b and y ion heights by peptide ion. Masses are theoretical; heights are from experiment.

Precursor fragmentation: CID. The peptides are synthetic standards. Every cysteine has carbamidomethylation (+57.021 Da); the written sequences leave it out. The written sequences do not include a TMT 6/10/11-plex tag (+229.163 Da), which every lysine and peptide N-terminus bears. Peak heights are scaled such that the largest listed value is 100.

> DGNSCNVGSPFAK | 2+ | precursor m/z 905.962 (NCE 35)
(691.434, 100) (y_4)
(835.488, 89) (y_6)
(1120.489, 57) (b_9)
(976.436, 53) (b_7)
(877.367, 47) (b_6)
(376.276, 28) (y_1)
(1033.457, 26) (b_8)
(447.313, 23) (y_2)
(778.466, 23) (y_5)
(1466.726, 23) (y_12)
(934.556, 19) (y_7)
(1435.647, 18) (b_12)
(345.197, 17) (b_1)
(1048.599, 16) (y_8)
(1364.610, 15) (b_11)
(516.262, 13) (b_3)
(1208.630, 12) (y_9)
(1295.661, 12) (y_10)
(763.324, 11) (b_5)
(603.294, 10) (b_4)
(594.381, 6) (y_3)
(402.219, 3) (b_2)
(1409.704, 3) (y_11)
(733.867, 2) (y_12^2)
(1217.542, 1) (b_10)

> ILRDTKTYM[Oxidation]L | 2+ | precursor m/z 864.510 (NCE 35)
(727.466, 100) (b_4)
(725.445, 86) (b_8^2)
(798.963, 57) (b_9^2)
(1001.554, 57) (y_6)
(643.913, 29) (b_7^2)
(612.439, 21) (b_3)
(593.390, 14) (b_6^2)
(828.514, 14) (b_5)
(1116.581, 11) (y_7)
(343.254, 7) (b_1)
(442.201, 7) (y_3)
(456.338, 7) (b_2)
(693.387, 7) (y_9^2)
(636.845, 4) (y_8^2)

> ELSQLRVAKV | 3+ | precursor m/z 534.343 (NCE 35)
(621.908, 100) (y_9^2)
(687.387, 95) (b_4)
(478.790, 84) (b_6^2)
(645.450, 84) (y_4)
(546.381, 79) (y_3)
(475.344, 47) (y_2)
(528.324, 42) (b_7^2)
(359.213, 26) (b_1)
(472.297, 26) (b_2)
(559.329, 21) (b_3)
(565.366, 21) (y_8^2)
(800.472, 21) (b_5)
(457.821, 16) (y_6^2)
(801.551, 11) (y_5)
(401.279, 5) (y_5^2)
(521.850, 5) (y_7^2)
(563.843, 5) (b_8^2)

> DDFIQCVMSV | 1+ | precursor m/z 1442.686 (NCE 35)
(1107.534, 100) (b_7)
(1238.575, 86) (b_8)
(1008.466, 62) (b_6)
(848.435, 46) (b_5)
(1325.607, 37) (b_9)
(720.377, 36) (b_4)
(607.292, 25) (b_3)
(460.224, 22) (b_2)

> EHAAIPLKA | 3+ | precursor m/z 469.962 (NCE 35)
(329.228, 100) (y_4^2)
(376.219, 76) (b_5^2)
(657.450, 61) (y_4)
(751.430, 40) (b_5)
(638.346, 18) (b_4)
(447.313, 14) (y_2)
(385.771, 11) (y_5^2)
(481.287, 5) (b_7^2)
(560.397, 5) (y_3)
(424.745, 4) (b_6^2)
(496.272, 3) (b_2)
(567.309, 2) (b_3)
(770.534, 1) (y_5)

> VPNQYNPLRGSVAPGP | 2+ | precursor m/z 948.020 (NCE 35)
(813.452, 100) (b_13^2)
(1566.802, 87) (y_15)
(777.933, 34) (b_12^2)
(890.489, 29) (b_15^2)
(329.239, 25) (b_1)
(1625.896, 21) (b_13)
(728.399, 11) (b_11^2)
(1227.648, 10) (y_12)
(1064.585, 9) (y_11)
(668.393, 6) (b_4)
(783.905, 6) (y_15^2)
(831.456, 6) (b_5)
(1554.859, 6) (b_12)
(656.372, 4) (b_9^2)
(853.489, 4) (y_9)
(861.978, 4) (b_14^2)
(341.182, 3) (y_4)
(740.405, 3) (y_8)
(1311.737, 3) (b_9)
(1355.707, 3) (y_13)
(1469.750, 3) (y_14)
(270.145, 2) (y_3)
(1155.636, 2) (b_8)
(540.334, 1) (b_3)
(950.542, 1) (y_10)
(1455.791, 1) (b_11)

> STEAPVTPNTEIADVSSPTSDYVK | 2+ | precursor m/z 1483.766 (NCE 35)
(1311.699, 100) (y_10)
(1212.631, 79) (y_9)
(1038.567, 78) (y_7)
(1655.833, 78) (b_14)
(915.498, 71) (b_7)
(618.330, 62) (b_4)
(638.407, 52) (y_3)
(547.292, 45) (b_3)
(814.451, 45) (b_6)
(1125.599, 43) (y_8)
(1426.726, 39) (y_11)
(1754.901, 29) (b_15)
(1356.684, 25) (b_11)
(1841.933, 19) (b_16)
(1540.806, 18) (b_13)
(1610.848, 18) (y_13)
(1126.594, 17) (b_9)
(1497.763, 17) (y_12)
(715.382, 14) (b_5)
(1928.965, 13) (b_17)
(1840.938, 11) (y_15)
(840.466, 10) (y_5)
(475.344, 8) (y_2)
(753.434, 8) (y_4)
(1175.105, 7) (y_20^2)
(1739.890, 7) (y_14)
(941.514, 4) (y_6)
(1954.981, 4) (y_16)
(1227.642, 3) (b_10)
(418.250, 2) (b_2)
(1012.551, 2) (b_8)
(1026.520, 2) (y_17^2)
(1275.145, 2) (y_22^2)

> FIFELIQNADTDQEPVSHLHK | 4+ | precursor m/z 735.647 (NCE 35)
(817.920, 100) (y_12^2)
(910.460, 61) (y_14^2)
(879.518, 56) (b_5)
(853.439, 48) (y_13^2)
(760.407, 42) (y_11^2)
(992.602, 35) (b_6)
(709.883, 26) (y_10^2)
(766.434, 26) (b_4)
(974.490, 21) (y_15^2)
(687.690, 16) (y_16^3)
(855.117, 16) (y_20^3)
(649.996, 14) (y_15^3)
(652.370, 14) (y_9^2)
(523.819, 13) (y_7^2)
(588.340, 13) (y_8^2)
(607.309, 13) (y_14^3)
(376.276, 11) (y_1)
(637.391, 8) (b_3)
(1120.660, 8) (b_7)
(490.323, 6) (b_2)
(626.419, 6) (y_3)
(725.385, 6) (y_17^3)
(855.438, 6) (b_20^3)
(377.239, 5) (b_1)
(473.591, 5) (y_10^3)
(507.274, 5) (y_11^3)
(513.335, 5) (y_2)
(545.616, 4) (y_12^3)
(768.399, 4) (y_18^3)
(850.510, 4) (y_5)
(949.578, 4) (y_6)
(425.758, 3) (y_5^2)
(475.293, 3) (y_6^2)
(569.295, 3) (y_13^3)
(763.478, 3) (y_4)
(313.713, 2) (y_3^2)
(1031.032, 2) (y_16^2)
(1046.631, 2) (y_7)
(1234.703, 2) (b_8)
(349.548, 1) (y_7^3)
(1305.740, 1) (b_9)

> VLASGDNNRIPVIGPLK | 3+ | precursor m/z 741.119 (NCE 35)
(657.413, 100) (b_5)
(635.359, 55) (b_10^2)
(578.817, 22) (b_9^2)
(772.440, 21) (b_6)
(947.060, 20) (y_16^2)
(725.459, 19) (y_11^2)
(376.276, 13) (y_1)
(329.239, 11) (b_1)
(643.434, 8) (y_4)
(890.518, 7) (y_15^2)
(952.639, 7) (y_7)
(586.413, 5) (y_3)
(782.972, 5) (y_12^2)
(855.586, 5) (y_6)
(923.541, 5) (b_16^2)
(442.323, 4) (b_2)
(513.360, 4) (b_3)
(611.416, 4) (y_9^2)
(683.886, 4) (b_11^2)
(756.518, 4) (y_5)
(789.962, 4) (b_13^2)
(811.483, 2) (y_13^2)
(818.473, 2) (b_14^2)
(866.999, 2) (b_15^2)
(1065.723, 2) (y_8)
(476.823, 1) (y_7^2)
(489.360, 1) (y_2)
(600.392, 1) (b_4)
(668.437, 1) (y_10^2)
(886.483, 1) (b_7)
(1000.526, 1) (b_8)
(1269.711, 1) (b_10)